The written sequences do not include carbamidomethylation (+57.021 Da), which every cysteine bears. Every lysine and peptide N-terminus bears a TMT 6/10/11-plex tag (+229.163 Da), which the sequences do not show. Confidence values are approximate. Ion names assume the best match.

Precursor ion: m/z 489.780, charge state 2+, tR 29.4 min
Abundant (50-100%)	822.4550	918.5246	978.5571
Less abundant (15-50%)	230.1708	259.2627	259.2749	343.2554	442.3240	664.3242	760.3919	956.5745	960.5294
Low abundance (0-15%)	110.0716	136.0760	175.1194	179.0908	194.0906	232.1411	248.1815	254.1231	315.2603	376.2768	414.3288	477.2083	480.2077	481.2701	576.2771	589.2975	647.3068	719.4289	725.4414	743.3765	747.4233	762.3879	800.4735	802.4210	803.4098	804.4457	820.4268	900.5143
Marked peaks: [(978.5571, "prec"), (230.1708, "intact tag"), (442.3240, "b(2)"), (343.2554, "b(1)"), (719.4289, "a(5)"), (747.4233, "b(5)"), (315.2603, "a(1)"), (232.1411, "y(2)"), (481.2701, "prec-17^2+"), (175.1194, "y(1)"), (804.4457, "b(6)"), (414.3288, "a(2)")]
Possible peptides:
#1 LVPGEGR + a sodium ion in place of a proton (+21.982 Da) (site open): 0.40

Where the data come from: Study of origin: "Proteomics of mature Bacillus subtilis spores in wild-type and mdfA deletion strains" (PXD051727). The sample comes from Bacillus subtilis PY79. Conditions of this sample: strain: PY79; material: mature spores; extract: high pH reversed-phase peptide fraction; fraction: 3. Proteins were proteolysed with trypsin. Note that the instrument was Orbitrap Fusion.